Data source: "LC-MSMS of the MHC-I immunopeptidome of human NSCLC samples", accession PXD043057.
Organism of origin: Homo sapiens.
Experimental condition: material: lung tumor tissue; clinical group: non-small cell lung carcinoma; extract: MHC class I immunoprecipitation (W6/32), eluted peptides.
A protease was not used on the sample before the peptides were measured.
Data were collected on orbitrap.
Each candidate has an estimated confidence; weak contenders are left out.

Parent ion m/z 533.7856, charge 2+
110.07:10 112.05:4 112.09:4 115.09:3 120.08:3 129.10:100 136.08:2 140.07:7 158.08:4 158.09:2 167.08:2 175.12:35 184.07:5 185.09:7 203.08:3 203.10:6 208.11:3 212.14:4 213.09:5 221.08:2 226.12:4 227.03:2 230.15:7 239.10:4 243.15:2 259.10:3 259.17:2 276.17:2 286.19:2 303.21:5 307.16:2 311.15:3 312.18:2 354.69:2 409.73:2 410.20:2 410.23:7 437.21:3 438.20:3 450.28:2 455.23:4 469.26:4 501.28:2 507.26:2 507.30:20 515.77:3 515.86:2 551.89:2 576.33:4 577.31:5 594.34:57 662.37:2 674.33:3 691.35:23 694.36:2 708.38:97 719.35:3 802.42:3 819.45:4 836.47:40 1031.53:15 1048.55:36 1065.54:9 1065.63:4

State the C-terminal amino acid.
Arginine, R.

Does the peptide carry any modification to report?
No, none to report.

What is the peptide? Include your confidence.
{"ETKNSGFKR": 0.99}

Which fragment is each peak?
ion	m/z
imm. R-NH3	112.09
imm. F	120.08
y_1-NH3	158.09
y_1	175.12
a_2	203.10
int TK-H2O	212.14
b_2-H2O	213.09
int TK	230.15
int KN	243.15
int NSG	259.10
int FK	276.17
y_2-NH3	286.19
y_2	303.21
y_6++	354.69
y_7-H2O++	409.73
y_7-NH3++	410.23
y_3	450.28
b_4-H2O	455.23
y_8++	469.26
y_4	507.30
y_5-H2O	576.33
y_5-NH3	577.31
y_5	594.34
y_6-NH3	691.35
y_6	708.38
y_7-NH3	819.45
y_7	836.47

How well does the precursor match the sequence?
Calculated m/z 533.7856 implies an error of -0.1 ppm.